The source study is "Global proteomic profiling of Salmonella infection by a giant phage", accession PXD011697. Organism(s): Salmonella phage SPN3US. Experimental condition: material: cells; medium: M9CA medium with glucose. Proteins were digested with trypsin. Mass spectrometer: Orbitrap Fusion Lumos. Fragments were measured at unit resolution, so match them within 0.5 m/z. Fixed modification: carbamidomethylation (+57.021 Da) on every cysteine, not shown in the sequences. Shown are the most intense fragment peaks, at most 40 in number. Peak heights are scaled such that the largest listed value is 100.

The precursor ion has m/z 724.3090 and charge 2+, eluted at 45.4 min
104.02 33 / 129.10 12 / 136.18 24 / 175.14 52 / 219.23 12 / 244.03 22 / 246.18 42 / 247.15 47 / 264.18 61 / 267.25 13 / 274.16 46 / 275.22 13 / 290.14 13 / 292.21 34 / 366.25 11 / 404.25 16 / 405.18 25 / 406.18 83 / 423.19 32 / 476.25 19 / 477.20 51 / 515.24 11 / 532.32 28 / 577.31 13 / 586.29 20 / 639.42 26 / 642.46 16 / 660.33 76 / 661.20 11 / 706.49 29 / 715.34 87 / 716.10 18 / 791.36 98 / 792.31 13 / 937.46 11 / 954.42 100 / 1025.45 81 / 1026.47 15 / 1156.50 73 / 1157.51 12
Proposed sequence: QYMAYMQQNDR (almost certain)
Modifications: none
Molecular formula: C60H90N18O20S2
Monoisotopic mass: 1446.6020 Da
Error: +1.0 ppm
Intensity explained: 78%
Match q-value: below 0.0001
Observed mass: 1446.603 Da
Fragment matches: 104.02 -> imm M, 136.18 -> imm Y, 175.14 -> y1, 264.18 -> a2, 274.16 -> b2-H2O, 290.14 -> y2, 292.21 -> b2, 404.25 -> y3, 405.18 -> b3-H2O, 406.18 -> b3-NH3, 423.19 -> b3, 476.25 -> b4-H2O, 477.20 -> b4-NH3, 515.24 -> y4-NH3, 532.32 -> y4, 660.33 -> y5, 661.20 -> y5 13C, 715.34 -> p-H2O 2+, 791.36 -> y6, 792.31 -> y6 13C, 937.46 -> y7-NH3, 954.42 -> y7, 1025.45 -> y8, 1156.50 -> y9, 1157.51 -> y9 13C